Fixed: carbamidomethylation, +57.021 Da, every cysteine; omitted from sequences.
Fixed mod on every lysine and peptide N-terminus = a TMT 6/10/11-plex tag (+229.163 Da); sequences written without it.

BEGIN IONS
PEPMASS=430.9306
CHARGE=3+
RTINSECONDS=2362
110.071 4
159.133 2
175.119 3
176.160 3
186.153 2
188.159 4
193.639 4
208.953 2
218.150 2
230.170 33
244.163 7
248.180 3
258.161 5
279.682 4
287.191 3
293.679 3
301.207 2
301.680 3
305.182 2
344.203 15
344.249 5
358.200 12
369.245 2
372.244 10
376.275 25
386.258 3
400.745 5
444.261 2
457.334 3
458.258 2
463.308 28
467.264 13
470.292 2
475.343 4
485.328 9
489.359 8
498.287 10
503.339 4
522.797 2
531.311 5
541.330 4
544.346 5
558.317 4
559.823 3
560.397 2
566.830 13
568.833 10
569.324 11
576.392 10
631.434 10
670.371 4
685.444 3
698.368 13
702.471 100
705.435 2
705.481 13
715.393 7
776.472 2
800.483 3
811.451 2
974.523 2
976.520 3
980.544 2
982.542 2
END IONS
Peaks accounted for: {"376.275": "y1 +K", "463.308": "y2 +S", "576.392": "y3 +L", "705.435": "y4 +E", "776.472": "y5 +A", "193.639": "b1 2+ +R", "258.161": "b2 2+ +E", "293.679": "b3 2+ +A", "715.393": "b4 +E", "358.200": "b4 2+", "458.258": "b6 2+ +LS", "498.287": "b2-NH3", "569.324": "b3-NH3", "698.368": "b4-NH3", "811.451": "b5-NH3", "230.170": "tag ion"}
Sequence: REAELSK, 99%
Modified residues: only the fixed ones; Theoretical neutral mass: 1289.7709 Da; Precursor mass error: -0.7 ppm; Backbone bonds with an ion: 6 of 6; Measured neutral mass: 1289.770 Da

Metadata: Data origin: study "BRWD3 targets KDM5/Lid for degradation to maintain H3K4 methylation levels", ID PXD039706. This sample is of Drosophila melanogaster origin. The sample: material: embryos; time: 18-24 h after egg laying; extract: anti-HA immunoprecipitation; mixed conditions: BRWD3-HA IP and Oregon-R control IP, 3 replicates each. Proteolytic enzyme: trypsin. Instrument = Orbitrap Fusion; fragmentation = HCD.